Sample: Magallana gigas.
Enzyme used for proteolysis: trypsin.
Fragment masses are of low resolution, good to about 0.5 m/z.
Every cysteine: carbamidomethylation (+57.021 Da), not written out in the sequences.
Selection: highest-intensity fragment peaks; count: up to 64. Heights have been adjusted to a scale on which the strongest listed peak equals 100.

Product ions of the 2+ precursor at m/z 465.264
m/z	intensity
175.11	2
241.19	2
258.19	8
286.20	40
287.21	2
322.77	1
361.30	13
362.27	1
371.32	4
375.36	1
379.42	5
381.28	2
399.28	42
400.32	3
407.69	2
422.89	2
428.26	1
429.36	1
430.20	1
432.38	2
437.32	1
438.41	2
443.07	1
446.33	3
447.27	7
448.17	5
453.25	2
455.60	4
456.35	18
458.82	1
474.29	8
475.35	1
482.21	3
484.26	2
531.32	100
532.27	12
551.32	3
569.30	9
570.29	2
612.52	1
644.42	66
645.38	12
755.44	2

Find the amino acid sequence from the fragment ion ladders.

Precursor m/z 465.264, charge 2+, neutral mass 928.513 Da.

For the y series, read from the C-terminus and start from water plus a proton (19.018):
y1 175.11: +156.09 = R
y2 361.30: +186.19 = W
y3 474.29: +112.99 = L/I
y4 531.32: +57.03 = G
y5 644.42: +113.10 = L/I
Subtract the last y ion from the whole peptide (MH+): 285.10 = a gap that fits E + R, or V + W (order open)

b series read N-terminus first; origin at a proton (1.007):
b 286.20: +285.19 = a gap that fits E + R, or V + W (order open)
b 399.28: +113.08 = L/I
b 569.30: +170.02 = a gap that fits A + V, or G + L/I (order open)
b 755.44: +186.14 = W
Last b ion to MH+ minus water: 156.07 = R

Reading, N- to C-terminus: [gap 285.19]LGLWR (unresolved stretches are given as masses). I and L are not distinguished.

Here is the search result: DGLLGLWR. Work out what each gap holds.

285.19: DGL, 285.132 by calculation
Calculated mass 928.513 Da; observed 928.513 Da.

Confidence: very strong, 99%
Interpreted peaks: {"175.11": "y1 +R", "361.30": "y2 +W", "474.29": "y3 +L", "531.32": "y4 +G", "644.42": "y5 +L", "379.42": "y6^2+ +L", "286.20": "b3 +DGL", "399.28": "b4 +L", "569.30": "b6 +GL", "755.44": "b7 +W", "381.28": "b4-H2O", "438.41": "b5-H2O", "551.32": "b6-H2O", "258.19": "a3", "371.32": "a4", "362.27": "y2 iso1", "400.32": "b4 iso1", "475.35": "y3 iso1", "532.27": "y4 iso1", "570.29": "b6 iso1", "645.38": "y5 iso1"}